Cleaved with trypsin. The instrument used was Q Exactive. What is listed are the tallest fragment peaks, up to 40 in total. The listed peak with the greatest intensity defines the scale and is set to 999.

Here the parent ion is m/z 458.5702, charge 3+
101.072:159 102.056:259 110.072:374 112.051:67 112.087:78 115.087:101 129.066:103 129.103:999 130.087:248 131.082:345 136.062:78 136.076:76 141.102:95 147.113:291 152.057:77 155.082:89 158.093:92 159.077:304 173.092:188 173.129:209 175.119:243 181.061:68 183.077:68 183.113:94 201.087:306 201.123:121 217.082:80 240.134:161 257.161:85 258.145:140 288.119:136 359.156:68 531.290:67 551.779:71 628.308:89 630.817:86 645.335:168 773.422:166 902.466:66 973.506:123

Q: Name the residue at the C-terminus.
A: Lysine (K).

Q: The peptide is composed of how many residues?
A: 13 residues long.

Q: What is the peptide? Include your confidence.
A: ISAEAEKNANAQK 99%

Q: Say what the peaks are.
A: {"129.103": "y1-H2O", "147.113": "y1", "102.056": "immonium E", "130.087": "y1-NH3", "173.129": "a2", "645.335": "y6", "773.422": "y7", "101.072": "immonium Q", "258.145": "y2-NH3", "288.119": "internal SAE", "973.506": "y9", "201.123": "b2", "183.113": "b2-H2O", "628.308": "y6-NH3", "630.817": "y12++", "257.161": "y2-H2O", "551.779": "y10++", "359.156": "internal SAEA", "531.290": "y5", "902.466": "y8"}

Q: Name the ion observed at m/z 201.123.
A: Identity of m/z 201.123: b2 - the first 2 residues (IS), charge 1+.

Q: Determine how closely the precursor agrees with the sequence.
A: The mass error is -4.3 ppm, as the calculated m/z is 458.5722.